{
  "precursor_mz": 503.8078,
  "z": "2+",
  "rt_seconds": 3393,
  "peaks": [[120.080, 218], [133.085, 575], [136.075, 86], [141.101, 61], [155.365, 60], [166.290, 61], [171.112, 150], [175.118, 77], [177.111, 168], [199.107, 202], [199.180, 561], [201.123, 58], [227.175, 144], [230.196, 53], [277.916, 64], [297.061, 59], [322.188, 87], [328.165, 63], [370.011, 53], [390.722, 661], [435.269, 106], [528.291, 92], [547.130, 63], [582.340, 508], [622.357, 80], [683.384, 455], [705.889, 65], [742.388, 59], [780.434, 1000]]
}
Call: LIPTFIFR
Assignment confidence: firm, 99%
Chemical formula: C51H79N11O10
Intensity explained: 71%
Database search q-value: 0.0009
Source protein: DUF3453 domain-containing protein (symk-1, O16929)
Residues: 908-915
Species: Caenorhabditis elegans
Precursor neutral mass: 1005.601 Da
Stretches of unproven order: none
Annotated peaks: 780.434 is y(6), 390.722 is y(6)^2, 199.180 is a(2), 582.340 is y(4), 683.384 is y(5), 120.080 is imm(F), 199.107 is int. PT, 171.112 is int. PT-28, 227.175 is b(2), 435.269 is y(3), 322.188 is y(2), 175.118 is y(1)

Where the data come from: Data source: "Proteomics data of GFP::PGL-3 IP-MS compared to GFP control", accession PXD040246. Source species: Caenorhabditis elegans. Sample conditions: material: embryos; treatment: heat stress (26 °C); extract: GFP-Trap immunoprecipitation. Protease: trypsin. The mass spectrometer used was Orbitrap Exploris 480, with HCD as the fragmentation method.